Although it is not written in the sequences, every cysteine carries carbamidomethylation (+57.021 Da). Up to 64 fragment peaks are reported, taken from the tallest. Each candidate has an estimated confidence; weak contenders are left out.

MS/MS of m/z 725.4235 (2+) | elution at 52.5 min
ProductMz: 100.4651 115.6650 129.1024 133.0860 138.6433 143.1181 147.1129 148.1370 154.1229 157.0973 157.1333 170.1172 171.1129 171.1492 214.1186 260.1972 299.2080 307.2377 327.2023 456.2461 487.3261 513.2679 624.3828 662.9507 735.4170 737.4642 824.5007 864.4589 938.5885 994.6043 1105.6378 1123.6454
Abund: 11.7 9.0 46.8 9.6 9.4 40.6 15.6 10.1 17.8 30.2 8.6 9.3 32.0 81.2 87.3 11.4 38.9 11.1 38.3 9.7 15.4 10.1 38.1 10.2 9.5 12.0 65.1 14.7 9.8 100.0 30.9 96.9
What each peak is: 147.1129 is y(1) +K; 260.1972 is y(2) +L; 487.3261 is y(4) +NI; 624.3828 is y(5) +H; 737.4642 is y(6) +L; 824.5007 is y(7) +S; 994.6043 is y(9) +GL; 1123.6454 is y(10) +E; 157.0973 is b(1) +(carb)-L; 214.1186 is b(2) +G; 327.2023 is b(3) +I; 456.2461 is b(4) +E; 513.2679 is b(5) +G; 1105.6378 is y(10)-H2O; 129.1024 is a(1); 299.2080 is a(3); 143.1181 is internal GI-CO; 171.1129 is internal GI
Candidates: {"(carb)-LGIEGLSLHNILK": "90%"}
Mods: carbamylation on the N-terminus
Molecular formula: C65H112N18O19
Calculated monoisotopic mass: 1448.8351 Da
Precursor error: -1.8 ppm
Bond coverage: 11 of 12
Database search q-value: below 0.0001
Stretches of unproven order: N10-I11

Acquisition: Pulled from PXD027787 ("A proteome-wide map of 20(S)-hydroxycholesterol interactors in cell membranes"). Species: Mus musculus. Sample conditions: strain: NIH3T3; material: cell lysate; extract: biotinylated 20(S)-hydroxycholesterol probe pulldown. Digestion enzyme: trypsin. Dissociation method: HCD.